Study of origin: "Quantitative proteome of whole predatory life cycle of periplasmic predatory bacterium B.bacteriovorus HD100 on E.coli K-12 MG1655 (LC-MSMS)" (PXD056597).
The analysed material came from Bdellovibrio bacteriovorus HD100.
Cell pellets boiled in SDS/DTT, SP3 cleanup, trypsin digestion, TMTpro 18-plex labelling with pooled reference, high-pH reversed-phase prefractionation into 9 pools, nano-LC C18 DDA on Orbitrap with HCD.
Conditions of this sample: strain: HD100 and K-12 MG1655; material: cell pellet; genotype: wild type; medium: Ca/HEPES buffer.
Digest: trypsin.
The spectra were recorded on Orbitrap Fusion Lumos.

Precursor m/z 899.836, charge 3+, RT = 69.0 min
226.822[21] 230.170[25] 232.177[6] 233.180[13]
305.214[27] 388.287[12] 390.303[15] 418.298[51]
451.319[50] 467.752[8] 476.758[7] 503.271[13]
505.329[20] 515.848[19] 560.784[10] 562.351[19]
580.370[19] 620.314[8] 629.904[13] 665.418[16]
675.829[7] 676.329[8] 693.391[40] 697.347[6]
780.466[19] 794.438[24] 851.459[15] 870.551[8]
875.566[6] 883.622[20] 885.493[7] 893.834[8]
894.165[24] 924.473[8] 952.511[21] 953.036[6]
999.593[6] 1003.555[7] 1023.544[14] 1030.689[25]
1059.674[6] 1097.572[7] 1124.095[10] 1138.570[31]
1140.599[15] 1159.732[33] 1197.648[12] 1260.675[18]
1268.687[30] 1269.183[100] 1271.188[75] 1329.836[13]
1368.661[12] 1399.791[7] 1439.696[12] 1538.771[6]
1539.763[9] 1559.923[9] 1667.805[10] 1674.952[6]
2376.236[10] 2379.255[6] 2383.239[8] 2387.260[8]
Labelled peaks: y1 +K[TMTpro] (451.319) | y2 +K[TMTpro] (883.622) | y3 +F (1030.689) | y3++ (515.848) | y4 +E (1159.732) | y4++ (580.370) | y5++ +V (629.904) | y6 +A (1329.836) | y6++ (665.418) | y8 +TE (1559.923) | y8++ (780.466) | y9 +D (1674.952) | y16++ (1140.599) | b1 +[TMTpro]-L (418.298) | b2 +S (505.329) | b3 +G (562.351) | b4 +M (693.391) | b5 +T (794.438) | b6 +G (851.459) | b7 +T (952.511) | b8 +A (1023.544) | b9 +D (1138.570) | b11 +TE (1368.661) | b12 +A (1439.696) | b13 +V (1538.771) | b14 +E (1667.805) | b16++ +FK[TMTpro] (1124.095) | a1 (390.303) | p-H2O+++ (893.834) | p-NH3+++ (894.165) | cleaved tag (305.214) | b13 iso1 (1539.763)
Likeliest peptide: [TMTpro]-LSGMTGTADTEAVEFK[TMTpro]K[TMTpro] (high, 99%)
Modified residues: a TMTpro tag on the N-terminus, a TMTpro tag on K16 and a TMTpro tag on K17; Chemical formula: C100[13C]21H200N22[15N]6O37S; Calculated mass: 2696.4877 Da; Matched intensity: 57%; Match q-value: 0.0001; Source protein: Protein translocase subunit SecA (secA, Q6MR29); Residues: 369-385; Neutral mass: 2696.486 Da